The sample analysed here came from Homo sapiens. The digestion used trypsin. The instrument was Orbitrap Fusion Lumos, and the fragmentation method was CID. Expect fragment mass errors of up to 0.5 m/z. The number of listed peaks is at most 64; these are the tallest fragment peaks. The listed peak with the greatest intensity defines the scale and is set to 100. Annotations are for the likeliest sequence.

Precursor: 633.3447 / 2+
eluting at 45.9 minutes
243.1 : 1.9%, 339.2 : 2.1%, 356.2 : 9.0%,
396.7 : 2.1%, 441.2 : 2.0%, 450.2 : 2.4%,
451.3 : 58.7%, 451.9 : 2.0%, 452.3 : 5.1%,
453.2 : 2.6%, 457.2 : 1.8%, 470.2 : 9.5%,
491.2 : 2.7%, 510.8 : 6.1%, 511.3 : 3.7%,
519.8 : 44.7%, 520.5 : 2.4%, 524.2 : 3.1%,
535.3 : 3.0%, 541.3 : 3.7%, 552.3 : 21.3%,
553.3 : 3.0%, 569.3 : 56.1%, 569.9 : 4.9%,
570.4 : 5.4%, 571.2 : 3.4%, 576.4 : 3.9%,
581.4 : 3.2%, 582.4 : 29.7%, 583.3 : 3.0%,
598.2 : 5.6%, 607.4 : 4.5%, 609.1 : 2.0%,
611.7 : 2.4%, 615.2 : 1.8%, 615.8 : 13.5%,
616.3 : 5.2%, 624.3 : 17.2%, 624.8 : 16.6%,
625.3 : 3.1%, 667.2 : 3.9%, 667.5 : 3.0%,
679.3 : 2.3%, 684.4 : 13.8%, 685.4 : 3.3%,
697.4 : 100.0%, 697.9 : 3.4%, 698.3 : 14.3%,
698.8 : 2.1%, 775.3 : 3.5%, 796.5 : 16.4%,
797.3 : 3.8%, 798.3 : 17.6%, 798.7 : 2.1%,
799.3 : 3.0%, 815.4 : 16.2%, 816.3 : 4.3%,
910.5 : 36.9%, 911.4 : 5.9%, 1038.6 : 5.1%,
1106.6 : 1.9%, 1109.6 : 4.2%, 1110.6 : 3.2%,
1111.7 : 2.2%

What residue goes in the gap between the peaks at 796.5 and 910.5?
Observed 114.0, residue mass 114.0, matched to asparagine (N).

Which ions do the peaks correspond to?
451.3: y1
582.4: y2
697.4: y3
796.5: y4
910.5: y5
1038.6: y6
519.8: y6++
576.4: y7++
356.2: b3
470.2: b4
569.3: b5
684.4: b6
815.4: b7
679.3: y3-H2O
339.2: b3-NH3
552.3: b5-NH3
798.3: b7-NH3
541.3: a5
624.3: precursor-H2O++
553.3: b5-NH3 isotope
583.3: y2 isotope
685.4: b6 isotope
816.3: b7 isotope
911.4: y5 isotope

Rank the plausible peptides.
1. NLQNVDMK[TMTpro] 0.99

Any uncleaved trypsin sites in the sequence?
No missed cleavages.

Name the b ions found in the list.
b3, b4, b5, b6 and b7.

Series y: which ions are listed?
y1, y2, y3, y4, y5, y6 and y7.